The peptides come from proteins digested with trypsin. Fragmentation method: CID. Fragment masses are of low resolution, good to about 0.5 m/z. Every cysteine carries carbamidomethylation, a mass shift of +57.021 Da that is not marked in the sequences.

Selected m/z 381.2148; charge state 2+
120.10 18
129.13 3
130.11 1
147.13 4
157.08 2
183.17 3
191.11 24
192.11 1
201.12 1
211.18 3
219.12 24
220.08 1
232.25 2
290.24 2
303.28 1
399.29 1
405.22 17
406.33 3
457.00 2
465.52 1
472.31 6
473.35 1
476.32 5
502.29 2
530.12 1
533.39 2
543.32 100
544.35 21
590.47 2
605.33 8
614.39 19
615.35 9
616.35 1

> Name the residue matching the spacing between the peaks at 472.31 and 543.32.
The gap comes to 71.01. The residue that fits is alanine (A), residue mass 71.04.

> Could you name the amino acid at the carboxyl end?
Lysine, written K.

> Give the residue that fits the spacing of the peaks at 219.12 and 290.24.
The difference is 71.12, which corresponds to alanine (A), residue mass 71.04.

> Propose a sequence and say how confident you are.
FAADPIK, 99%

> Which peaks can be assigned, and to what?
129.13 (y1-H2O), 147.13 (y1), 191.11 (a2), 219.12 (b2), 290.24 (b3), 405.22 (b4), 406.33 (b4+i), 472.31 (y4), 473.35 (y4+i), 502.29 (b5), 543.32 (y5), 544.35 (y5+i), 614.39 (y6), 615.35 (b6), 616.35 (b6+i)

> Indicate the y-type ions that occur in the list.
y1, y4, y5 and y6.

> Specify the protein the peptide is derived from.
Transcription antitermination protein NusB (nusB, Q6MNX9, Bdellovibrio bacteriovorus), residues 94 to 100.